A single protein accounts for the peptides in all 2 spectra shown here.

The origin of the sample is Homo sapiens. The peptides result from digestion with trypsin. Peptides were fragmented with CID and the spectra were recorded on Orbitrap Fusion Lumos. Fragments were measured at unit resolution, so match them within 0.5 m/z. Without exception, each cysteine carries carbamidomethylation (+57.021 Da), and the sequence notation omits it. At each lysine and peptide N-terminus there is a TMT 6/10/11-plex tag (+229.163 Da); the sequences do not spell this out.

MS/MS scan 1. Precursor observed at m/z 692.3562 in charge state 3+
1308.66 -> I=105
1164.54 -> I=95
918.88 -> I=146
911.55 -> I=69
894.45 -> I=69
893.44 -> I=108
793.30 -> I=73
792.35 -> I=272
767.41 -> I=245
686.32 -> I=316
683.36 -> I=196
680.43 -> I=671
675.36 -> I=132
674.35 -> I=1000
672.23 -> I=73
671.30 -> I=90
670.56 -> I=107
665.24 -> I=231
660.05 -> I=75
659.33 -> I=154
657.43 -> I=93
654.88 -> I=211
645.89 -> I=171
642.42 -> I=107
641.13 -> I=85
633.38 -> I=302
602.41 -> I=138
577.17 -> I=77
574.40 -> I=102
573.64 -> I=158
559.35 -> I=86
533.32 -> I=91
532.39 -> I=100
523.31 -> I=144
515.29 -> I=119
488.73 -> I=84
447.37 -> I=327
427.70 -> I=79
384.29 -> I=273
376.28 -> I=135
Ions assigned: {"y1 +K": 376.28, "y2 +F": 523.31, "y4 +PM[+15.9949]": 767.41, "y4^2+": 384.29, "y5^2+ +S": 427.70, "y6 +G": 911.55, "y10^2+": 642.42, "b5": 792.35, "b7^2+ +PS": 488.73, "b8^2+ +S": 532.39, "b9 +T": 1164.54, "b11 +GS": 1308.66, "b11^2+": 654.88, "y6-18": 893.44, "y10-18^2+": 633.38, "b10-18^2+": 602.41, "b11-18^2+": 645.89, "b5 13C": 793.30}
Top candidate: VQM[+15.9949]TSPSSTGSPM[+15.9949]FK (confidence 0.99)

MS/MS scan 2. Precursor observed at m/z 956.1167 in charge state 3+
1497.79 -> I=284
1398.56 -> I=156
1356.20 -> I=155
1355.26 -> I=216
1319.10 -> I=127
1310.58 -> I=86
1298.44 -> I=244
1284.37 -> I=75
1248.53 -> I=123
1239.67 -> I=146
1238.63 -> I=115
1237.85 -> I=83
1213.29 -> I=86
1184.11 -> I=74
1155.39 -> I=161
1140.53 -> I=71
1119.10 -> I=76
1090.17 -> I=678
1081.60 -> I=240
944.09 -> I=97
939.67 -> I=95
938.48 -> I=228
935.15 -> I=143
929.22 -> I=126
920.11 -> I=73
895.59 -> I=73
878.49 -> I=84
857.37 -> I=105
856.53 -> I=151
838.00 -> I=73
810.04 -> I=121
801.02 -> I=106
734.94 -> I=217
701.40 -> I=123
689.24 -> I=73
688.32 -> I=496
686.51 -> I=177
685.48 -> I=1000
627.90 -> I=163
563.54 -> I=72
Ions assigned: {"y6": 688.32, "y11": 1238.63, "y12 +C": 1398.56, "y13 +V": 1497.79, "y19^2+": 1237.85, "b5^2+": 563.54, "b6^2+ +E": 627.90, "b7^2+ +D": 685.48, "b8^2+ +V": 734.94, "b11^2+ +CSC": 938.48, "b14^2+ +STD": 1090.17, "b15^2+ +T": 1140.53, "b16^2+ +S": 1184.11, "b17^2+ +E": 1248.53, "b18^2+ +V": 1298.44, "b17-18^2+": 1239.67, "y6 13C": 689.24}
Top candidate: YFNKNEDVCSCSTDTSEVPR (confidence 0.99)

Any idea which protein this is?
Nuclear pore complex protein Nup153 (NUP153, P49790).

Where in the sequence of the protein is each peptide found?
YFNKNEDVCSCSTDTSEVPR (58-77), VQMTSPSSTGSPMFK (512-526).

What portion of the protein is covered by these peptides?
Out of 1475 residues, 35; that is 2%.